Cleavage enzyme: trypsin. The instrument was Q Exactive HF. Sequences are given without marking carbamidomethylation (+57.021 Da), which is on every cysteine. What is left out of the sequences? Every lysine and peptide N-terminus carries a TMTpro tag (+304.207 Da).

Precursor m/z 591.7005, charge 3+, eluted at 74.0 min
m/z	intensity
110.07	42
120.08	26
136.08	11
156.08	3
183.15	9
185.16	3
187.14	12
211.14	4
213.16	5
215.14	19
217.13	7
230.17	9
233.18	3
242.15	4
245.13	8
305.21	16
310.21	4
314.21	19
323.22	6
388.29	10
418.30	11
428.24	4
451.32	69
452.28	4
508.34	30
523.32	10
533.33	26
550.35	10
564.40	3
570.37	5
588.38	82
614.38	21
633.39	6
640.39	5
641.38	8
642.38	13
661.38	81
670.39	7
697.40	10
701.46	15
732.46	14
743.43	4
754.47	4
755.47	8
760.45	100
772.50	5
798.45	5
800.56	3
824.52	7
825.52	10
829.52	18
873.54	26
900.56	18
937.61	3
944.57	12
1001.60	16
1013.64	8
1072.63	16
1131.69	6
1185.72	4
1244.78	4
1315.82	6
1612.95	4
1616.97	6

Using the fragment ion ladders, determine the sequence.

Taking the precursor at m/z 591.7005 with its charge of 3+, we get a neutral mass of 1772.080 Da.

Reading the y ions from the C-terminus, with water plus a proton (19.018) as the start:
y1 451.32: +432.30 = K(+304.21)
y2 588.38: +137.06 = H
y3 701.46: +113.08 = L/I
y4 772.50: +71.04 = A
y5 829.52: +57.02 = G
y6 900.56: +71.04 = A
y7 1013.64: +113.08 = L/I
The gap from the last y ion to the whole peptide (MH+) is 759.45, which corresponds to a gap that this step does not resolve

b ladder (N-terminus first), start = proton (1.007):
b1 418.30: +417.29 = L/I with the terminal +304.21
b2 533.33: +115.03 = D
b3 661.38: +128.05 = Q
b4 760.45: +99.07 = V
b5 873.54: +113.09 = L/I
b6 944.57: +71.03 = A
b7 1001.60: +57.03 = G
b8 1072.63: +71.03 = A
b9 1185.72: +113.09 = L/I
Delta mass, final b ion to full peptide (MH+ minus water): 569.36 = possibly H + K(+304.21)

It matches LDQVIAGAIHK, which is 1772.081 Da by calculation. The masses do not tell L from I, so that choice is not read from the ladders.

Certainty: secure
Labelled peaks:
imm(H)	110.07
internal-VI-CO	185.16
internal-VI	213.16
internal-IAG	242.15
tag ion	305.21
b1	418.30
y1	451.32
b2	533.33
y2-H2O	570.37
y2	588.38
a3	633.39
b3	661.38
y3	701.46
a4	732.46
b4-NH3	743.43
y4-NH3	755.47
b4	760.45
y4	772.50
y5	829.52
b5	873.54
y6	900.56
b6	944.57
b7	1001.60
y7	1013.64
b8	1072.63
b9	1185.72